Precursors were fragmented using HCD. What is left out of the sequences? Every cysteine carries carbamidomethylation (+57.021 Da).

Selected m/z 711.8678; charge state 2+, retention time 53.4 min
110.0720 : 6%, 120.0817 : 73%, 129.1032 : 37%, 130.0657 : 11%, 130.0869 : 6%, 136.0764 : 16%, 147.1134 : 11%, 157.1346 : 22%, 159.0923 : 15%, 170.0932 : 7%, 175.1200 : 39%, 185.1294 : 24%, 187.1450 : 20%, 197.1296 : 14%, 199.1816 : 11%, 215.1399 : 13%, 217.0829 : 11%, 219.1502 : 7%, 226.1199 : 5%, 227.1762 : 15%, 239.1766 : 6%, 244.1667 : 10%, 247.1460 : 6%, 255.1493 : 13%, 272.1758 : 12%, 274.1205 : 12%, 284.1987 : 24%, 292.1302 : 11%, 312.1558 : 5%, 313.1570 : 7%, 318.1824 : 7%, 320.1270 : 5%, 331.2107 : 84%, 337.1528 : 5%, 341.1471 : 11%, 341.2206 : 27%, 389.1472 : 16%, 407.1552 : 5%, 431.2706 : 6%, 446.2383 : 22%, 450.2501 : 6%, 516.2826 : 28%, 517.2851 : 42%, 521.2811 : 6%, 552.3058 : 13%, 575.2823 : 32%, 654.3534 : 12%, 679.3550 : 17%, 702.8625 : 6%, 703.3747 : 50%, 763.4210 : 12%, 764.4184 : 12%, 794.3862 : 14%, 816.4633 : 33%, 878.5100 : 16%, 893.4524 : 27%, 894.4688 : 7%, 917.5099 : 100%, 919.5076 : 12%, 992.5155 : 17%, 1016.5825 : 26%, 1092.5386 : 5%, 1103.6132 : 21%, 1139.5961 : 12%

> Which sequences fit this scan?
* N(+0.98)GFSVTLKEDGVR (confidence 99%)

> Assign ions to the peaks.
917.51 = y_8 | 331.21 = y_3 | 120.08 = imm. F | 703.37 = y_6 | 175.12 = y_1 | 816.46 = y_7 | 575.28 = y_5 | 1016.58 = y_9 | 446.24 = y_4 | 1103.61 = y_10 | 187.15 = TL-CO internal | 389.15 = b_4-H2O | 197.13 = TL-H2O internal | 215.14 = TL internal | 552.31 = y_10++ | 654.35 = y_12++ | 292.13 = a_3 | 450.25 = y_8-H2O++ | 702.86 = precursor-H2O++ | 1092.54 = b_10 | 407.16 = b_4 | 320.13 = b_3

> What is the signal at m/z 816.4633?
mz=816.4633; ion=y_7; description=the last 7 residues (LKEDGVR), charge 1+